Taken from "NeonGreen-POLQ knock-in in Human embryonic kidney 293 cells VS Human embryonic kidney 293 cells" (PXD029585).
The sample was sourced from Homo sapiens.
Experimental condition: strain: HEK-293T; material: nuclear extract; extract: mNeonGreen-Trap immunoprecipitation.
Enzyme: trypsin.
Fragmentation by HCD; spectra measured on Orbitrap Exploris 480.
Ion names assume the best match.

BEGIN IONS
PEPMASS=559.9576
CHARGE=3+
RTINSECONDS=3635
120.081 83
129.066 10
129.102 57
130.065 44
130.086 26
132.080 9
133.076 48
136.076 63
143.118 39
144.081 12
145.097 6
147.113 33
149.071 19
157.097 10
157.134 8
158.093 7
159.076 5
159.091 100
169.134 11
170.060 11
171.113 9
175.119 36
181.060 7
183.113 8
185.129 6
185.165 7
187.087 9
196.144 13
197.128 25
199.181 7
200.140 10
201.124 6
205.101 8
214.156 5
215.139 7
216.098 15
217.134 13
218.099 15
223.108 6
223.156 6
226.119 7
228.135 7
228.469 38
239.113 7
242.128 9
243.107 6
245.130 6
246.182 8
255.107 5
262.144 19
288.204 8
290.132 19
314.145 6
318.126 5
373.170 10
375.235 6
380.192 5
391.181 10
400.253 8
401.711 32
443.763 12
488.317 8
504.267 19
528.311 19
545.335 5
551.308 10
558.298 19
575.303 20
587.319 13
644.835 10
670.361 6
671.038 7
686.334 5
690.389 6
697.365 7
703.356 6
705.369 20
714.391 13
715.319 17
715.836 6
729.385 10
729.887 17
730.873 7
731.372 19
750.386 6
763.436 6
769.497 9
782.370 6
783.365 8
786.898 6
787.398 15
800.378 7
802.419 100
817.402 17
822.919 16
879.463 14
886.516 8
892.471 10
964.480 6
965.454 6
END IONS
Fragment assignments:
120.08: Imm-F
129.10: y1-18
130.09: y1-17
147.11: y1
159.09: Imm-W
183.11: b2-17
187.09: y3-18^2
200.14: b2
262.14: y2
314.15: int. NQA
373.17: y3-18
391.18: y3
400.25: b4
504.27: y4
528.31: b5
575.30: y5
686.33: y6-17
697.37: b6-17
703.36: y6
714.39: b6
730.87: y12-18^2
800.38: y7-17
817.40: y7
964.48: y8
Candidates, best first:
* KASLQWFNQALEDK (confidence 99%)
Modifications: none
Elemental formula: C76H116N20O23
Mass error: -0.7 ppm
Share of listed intensity explained: 32%
Cleavages seen: 11 of 13
Neutral mass: 1676.851 Da
Order not shown by the fragments: K1-A2, S3-L4